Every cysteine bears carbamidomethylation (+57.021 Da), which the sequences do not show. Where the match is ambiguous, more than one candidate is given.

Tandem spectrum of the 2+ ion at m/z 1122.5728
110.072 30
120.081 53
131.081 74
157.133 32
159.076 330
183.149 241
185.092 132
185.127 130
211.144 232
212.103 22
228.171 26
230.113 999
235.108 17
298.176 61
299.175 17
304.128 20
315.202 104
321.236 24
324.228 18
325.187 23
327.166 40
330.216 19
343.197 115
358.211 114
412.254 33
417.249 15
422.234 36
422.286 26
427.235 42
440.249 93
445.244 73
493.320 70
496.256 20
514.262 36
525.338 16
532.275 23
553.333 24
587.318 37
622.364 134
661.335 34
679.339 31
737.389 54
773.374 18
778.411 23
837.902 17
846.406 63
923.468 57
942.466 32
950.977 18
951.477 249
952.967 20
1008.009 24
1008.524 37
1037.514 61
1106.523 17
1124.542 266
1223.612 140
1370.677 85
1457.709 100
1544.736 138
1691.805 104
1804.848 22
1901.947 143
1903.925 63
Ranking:
#1 SAALPIFSSFVSNWDEATK(+8.01)R(+10.01) (confidence 99%)
PTMs: a heavy SILAC label on K19 and a heavy SILAC label on R20
Formula: C89[13C]12H152N20[15N]6O31
Calculated monoisotopic mass: 2243.1342 Da
Precursor error: -1.4 ppm
Explained intensity: 85%
Bond coverage: 18 of 19
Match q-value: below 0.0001
From protein: Ribosomal L1 domain-containing protein 1 (RSL1D1, O76021)
Residues: 258-277
Peak annotations:
120.081 imm(F)
131.081 a2+
159.076 b2+
183.149 int LP-CO
185.127 y1+
211.144 int LP
212.103 b3-H2O+
230.113 b3+
235.108 int FS
315.202 a4+
321.236 y2+
324.228 int LPI
325.187 b4-H2O+
343.197 b4+
358.211 int PIF
412.254 a5+
422.286 y3+
440.249 b5+
445.244 int PIFS
493.320 y4+
525.338 a6+
532.275 int PIFSS
553.333 b6+
622.364 y5+
679.339 int PIFSSF
737.389 y6+
837.902 y14-NH3++
846.406 y14++
923.468 y7+
942.466 y16-H2O++
951.477 y16++
1037.514 y8+
1106.523 y9-H2O+
1124.542 y9+
1223.612 y10+
1370.677 y11+
1457.709 y12+
1544.736 y13+
1691.805 y14+
1804.848 b17-H2O+
1901.947 y16+

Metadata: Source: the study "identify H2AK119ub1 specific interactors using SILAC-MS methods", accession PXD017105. The sample under study is from Homo sapiens. Sample details: strain: HEK293T; material: nuclear extract pull-down; extract: mononucleosome pull-down, in-gel digest; bait: H2AK119ub1 mononucleosome and unmodified H2A mononucleosome mixed. Proteolysis: trypsin. Precursors were fragmented using HCD; instrument: Q Exactive.